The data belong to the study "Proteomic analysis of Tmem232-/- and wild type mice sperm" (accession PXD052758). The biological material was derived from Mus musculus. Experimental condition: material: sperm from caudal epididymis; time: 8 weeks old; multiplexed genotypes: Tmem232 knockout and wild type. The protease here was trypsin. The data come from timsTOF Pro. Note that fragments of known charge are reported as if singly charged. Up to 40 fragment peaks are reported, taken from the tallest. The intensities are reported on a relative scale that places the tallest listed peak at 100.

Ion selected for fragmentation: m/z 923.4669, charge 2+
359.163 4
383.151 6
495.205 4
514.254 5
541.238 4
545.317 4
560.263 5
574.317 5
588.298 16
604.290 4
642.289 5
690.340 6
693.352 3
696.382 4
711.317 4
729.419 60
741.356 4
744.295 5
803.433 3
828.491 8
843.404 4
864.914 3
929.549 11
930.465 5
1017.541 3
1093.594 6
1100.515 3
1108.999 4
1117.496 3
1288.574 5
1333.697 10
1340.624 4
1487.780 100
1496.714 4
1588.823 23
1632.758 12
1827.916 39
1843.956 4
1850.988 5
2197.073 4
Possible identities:
#1 QETPGPGSYTVPSLLGSR - 90%
Elemental formula: C80H128N22O28
Calculated mass: 1844.9268 Da
Cleavages seen: 6 of 17
Source protein: Ciliary microtubule associated protein 1B (Cimap1b, Q5M8M2)
Residues: 136-153
Residues the ladder does not order: Q1-E2, P4-G5, P6-Y9, P12-R18
Marked peaks:
y7: 729.419
y8 +V: 828.491
y9 +T: 929.549
y13: 1333.697
y15 +PG: 1487.780
y16 +T: 1588.823
b3 +QET: 359.163
b11: 1117.496